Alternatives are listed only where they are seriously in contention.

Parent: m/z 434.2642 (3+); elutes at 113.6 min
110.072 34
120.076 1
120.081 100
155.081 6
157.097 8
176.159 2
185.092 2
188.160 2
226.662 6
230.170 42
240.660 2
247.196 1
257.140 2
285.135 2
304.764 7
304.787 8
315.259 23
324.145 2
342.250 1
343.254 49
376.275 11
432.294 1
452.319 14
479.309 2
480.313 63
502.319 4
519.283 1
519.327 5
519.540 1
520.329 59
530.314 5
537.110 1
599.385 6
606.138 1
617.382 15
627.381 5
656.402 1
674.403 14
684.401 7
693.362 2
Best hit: [TMT6plex]-IHFGPSGK[TMT6plex] [high]
Mods: a TMT 6/10/11-plex tag on the N-terminus and a TMT 6/10/11-plex tag on K8; Precursor error: +0.2 ppm; Bond coverage: 6 of 7; Measured neutral mass: 1299.771 Da
Peak identities: 376.275 (y1+) | 520.329 (y3+) | 617.382 (y4+) | 674.403 (y5+) | 343.254 (b1+) | 480.313 (b2+) | 240.660 (b2++) | 627.381 (b3+) | 684.401 (b4+) | 502.319 (y3-H2O+) | 315.259 (a1+) | 452.319 (a2+) | 599.385 (a3+) | 155.081 (internal-GP) | 157.097 (internal-PS-CO) | 185.092 (internal-PS) | 257.140 (internal-HF-CO) | 285.135 (internal-HF) | 110.072 (imm. H) | 120.081 (imm. F) | 230.170 (tag ion)

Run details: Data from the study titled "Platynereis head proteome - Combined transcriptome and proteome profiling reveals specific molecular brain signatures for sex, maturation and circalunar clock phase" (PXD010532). The sample material stems from Platynereis dumerilii. The protease here was trypsin. Fragment spectra were generated by HCD and measured on Q Exactive.